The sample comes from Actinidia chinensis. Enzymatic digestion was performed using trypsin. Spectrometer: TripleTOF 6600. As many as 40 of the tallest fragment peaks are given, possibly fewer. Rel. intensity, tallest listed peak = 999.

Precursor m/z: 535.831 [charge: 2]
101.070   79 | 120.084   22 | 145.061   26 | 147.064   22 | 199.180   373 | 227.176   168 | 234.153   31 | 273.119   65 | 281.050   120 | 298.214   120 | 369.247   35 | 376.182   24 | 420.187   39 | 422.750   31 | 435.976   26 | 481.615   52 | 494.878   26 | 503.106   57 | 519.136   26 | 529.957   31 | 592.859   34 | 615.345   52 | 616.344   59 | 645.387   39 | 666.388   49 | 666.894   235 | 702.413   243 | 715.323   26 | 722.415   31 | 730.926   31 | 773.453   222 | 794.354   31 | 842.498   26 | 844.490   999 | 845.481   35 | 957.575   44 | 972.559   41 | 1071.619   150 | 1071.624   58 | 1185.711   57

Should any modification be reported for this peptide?
No, there is none to report.

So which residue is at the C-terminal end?
The residue is lysine (K).

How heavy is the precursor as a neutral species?
1069.647 Da. Working: subtract the proton mass 1.00728 from the m/z, then multiply by 2.

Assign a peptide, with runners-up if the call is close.
LIAAGSGQLIK
Assignment confidence: almost certain, 99%

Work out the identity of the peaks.
101.070 -> Imm-Q | 145.061 -> internal GS | 199.180 -> a2 | 227.176 -> b2 | 273.119 -> internal SGQ | 298.214 -> b3 | 369.247 -> b4 | 422.750 -> y9++ | 645.387 -> y6 | 702.413 -> y7 | 773.453 -> y8 | 844.490 -> y9 | 957.575 -> y10

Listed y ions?
y6, y7, y8, y9 and y10.

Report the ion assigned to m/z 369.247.
The ion observed at m/z 369.247 is b4. It represents the first 4 residues (LIAA), charge 1+.

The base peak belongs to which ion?
The peak at m/z 844.490 is assigned to y9, which represents the last 9 residues (AAGSGQLIK), charge 1+.

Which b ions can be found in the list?
b2, b3 and b4.